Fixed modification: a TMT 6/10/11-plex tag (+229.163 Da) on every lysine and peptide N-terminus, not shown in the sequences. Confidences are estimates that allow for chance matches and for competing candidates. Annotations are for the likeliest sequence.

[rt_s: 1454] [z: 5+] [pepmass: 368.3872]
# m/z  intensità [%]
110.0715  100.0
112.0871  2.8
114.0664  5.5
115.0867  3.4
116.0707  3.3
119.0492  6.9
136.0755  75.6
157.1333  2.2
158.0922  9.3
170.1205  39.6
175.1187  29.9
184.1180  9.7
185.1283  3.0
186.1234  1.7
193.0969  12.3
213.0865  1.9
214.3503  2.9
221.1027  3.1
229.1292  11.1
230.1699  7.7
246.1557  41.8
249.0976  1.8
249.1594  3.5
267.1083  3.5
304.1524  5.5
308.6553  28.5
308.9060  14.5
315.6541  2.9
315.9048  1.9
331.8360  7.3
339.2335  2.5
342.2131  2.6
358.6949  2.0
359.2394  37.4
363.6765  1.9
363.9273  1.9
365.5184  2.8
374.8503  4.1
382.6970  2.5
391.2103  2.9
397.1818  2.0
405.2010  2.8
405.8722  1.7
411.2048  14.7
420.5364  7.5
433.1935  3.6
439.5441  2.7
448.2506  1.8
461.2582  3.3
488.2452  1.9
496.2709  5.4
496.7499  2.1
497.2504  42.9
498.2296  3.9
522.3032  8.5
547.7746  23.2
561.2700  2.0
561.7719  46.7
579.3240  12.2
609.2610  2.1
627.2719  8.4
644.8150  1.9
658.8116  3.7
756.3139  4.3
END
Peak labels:
m/z 175.1187: y(1)
m/z 246.1557: y(2)
m/z 359.2394: y(3)
m/z 522.3032: y(4)
m/z 579.3240: y(5)
m/z 358.6949: y(6) 2+
m/z 184.1180: b(1) 2+
m/z 496.2709: b(2)
m/z 391.2103: b(4) 2+
m/z 497.2504: b(6) 2+
m/z 331.8360: b(6) 3+
m/z 561.7719: b(7) 2+
m/z 374.8503: b(7) 3+
m/z 420.5364: b(8) 3+
m/z 658.8116: b(9) 2+
m/z 439.5441: b(9) 3+
m/z 158.0922: y(1)-NH3
m/z 229.1292: y(2)-NH3
m/z 342.2131: y(3)-NH3
m/z 304.1524: b(3)-H2O 2+
m/z 382.6970: b(4)-NH3 2+
m/z 488.2452: b(6)-H2O 2+
m/z 339.2335: a(1)
m/z 157.1333: IA-CO internal
m/z 185.1283: IA internal
m/z 213.0865: PD internal
m/z 249.0976: EH-H2O internal
m/z 267.1083: EH internal
m/z 498.2296: ERPD internal
m/z 110.0715: H immonium
m/z 112.0871: R-NH3 immonium
m/z 136.0755: Y immonium
m/z 230.1699: tag ion
Sequence: HEERPDEHGYIAR
Certainty: 0.99
PTMs: only the fixed ones
Formula: C76[13C]4H121N24[15N]O25
Precursor error: -4.0 ppm
Share of listed intensity explained: 70%
Backbone bonds with an ion: 10 of 12
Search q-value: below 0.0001
Neutral mass: 1836.900 Da

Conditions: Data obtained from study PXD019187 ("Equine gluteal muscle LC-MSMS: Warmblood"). organism=Equus caballus. Conditions of this sample: strain: Warmblood; material: gluteus medius muscle; mixed groups: myofibrillar myopathy and control horses in one TMT10 set; extract: RIPA buffer protein extract, tryptic peptides. Digested with trypsin. Mass spectrometer: Q Exactive HF.